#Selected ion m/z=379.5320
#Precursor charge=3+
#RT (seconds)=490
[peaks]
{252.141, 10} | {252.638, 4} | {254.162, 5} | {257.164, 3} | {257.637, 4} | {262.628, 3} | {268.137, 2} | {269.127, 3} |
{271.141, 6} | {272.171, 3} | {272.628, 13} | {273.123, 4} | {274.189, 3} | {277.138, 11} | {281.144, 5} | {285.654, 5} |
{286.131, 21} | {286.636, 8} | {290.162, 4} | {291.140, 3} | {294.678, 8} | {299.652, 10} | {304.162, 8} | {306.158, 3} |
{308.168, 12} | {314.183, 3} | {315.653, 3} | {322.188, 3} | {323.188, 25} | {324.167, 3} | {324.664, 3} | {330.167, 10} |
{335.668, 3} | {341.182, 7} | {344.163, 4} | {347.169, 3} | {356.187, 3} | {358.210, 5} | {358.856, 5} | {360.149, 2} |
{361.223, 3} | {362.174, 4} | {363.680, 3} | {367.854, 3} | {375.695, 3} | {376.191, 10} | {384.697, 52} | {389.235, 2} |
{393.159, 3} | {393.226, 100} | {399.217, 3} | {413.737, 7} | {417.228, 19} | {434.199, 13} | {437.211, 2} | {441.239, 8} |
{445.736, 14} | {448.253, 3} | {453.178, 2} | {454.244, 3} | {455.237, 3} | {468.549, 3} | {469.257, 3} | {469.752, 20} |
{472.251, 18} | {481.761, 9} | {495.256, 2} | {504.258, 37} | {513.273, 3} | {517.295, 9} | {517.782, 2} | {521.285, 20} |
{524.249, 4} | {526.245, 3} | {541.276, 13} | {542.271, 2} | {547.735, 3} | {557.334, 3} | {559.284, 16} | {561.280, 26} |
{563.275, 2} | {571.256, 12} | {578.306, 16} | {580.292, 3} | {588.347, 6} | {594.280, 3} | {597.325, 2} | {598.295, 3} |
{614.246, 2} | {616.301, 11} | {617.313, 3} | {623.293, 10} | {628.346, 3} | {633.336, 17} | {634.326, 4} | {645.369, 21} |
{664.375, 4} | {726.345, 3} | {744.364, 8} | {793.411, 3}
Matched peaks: 393.226 = y3 +FAR, 521.285 = y4 +Q, 578.306 = y5 +G, 257.164 = b2 +KQ, 358.210 = b3 +T, 472.251 = b5 +GG, 559.284 = b6 +S, 616.301 = b7 +G, 744.364 = b8 +Q, 504.258 = y4-NH3, 561.280 = y5-NH3, 281.144 = y5-NH3^2+, 324.167 = y6-H2O^2+, 324.664 = y6-NH3^2+, 341.182 = b3-NH3, 454.244 = b5-H2O, 541.276 = b6-H2O, 271.141 = b6-H2O^2+, 598.295 = b7-H2O, 299.652 = b7-H2O^2+, 726.345 = b8-H2O, 363.680 = b8-H2O^2+, 437.211 = b9-H2O^2+
Peptide: KQTGGSGQFAR, 99%
Modified residues: none
Matched intensity: 38%
Bond coverage: 6 of 10
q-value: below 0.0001
Observed mass: 1135.574 Da

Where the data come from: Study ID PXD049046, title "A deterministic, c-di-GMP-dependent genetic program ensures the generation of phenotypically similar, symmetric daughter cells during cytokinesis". The specimen is from Myxococcus xanthus. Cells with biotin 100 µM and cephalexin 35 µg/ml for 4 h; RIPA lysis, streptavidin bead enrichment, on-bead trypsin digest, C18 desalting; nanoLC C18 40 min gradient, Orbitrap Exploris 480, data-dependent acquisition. Sample details: material: cells; treatment: biotin 100 µM and cephalexin 35 µg/ml; time: 4 h; medium: 1% CTT liquid medium; extract: streptavidin enrichment of biotinylated proteins, on-bead tryptic digest. Protease used: trypsin. Measured on Orbitrap Exploris 480 (HCD).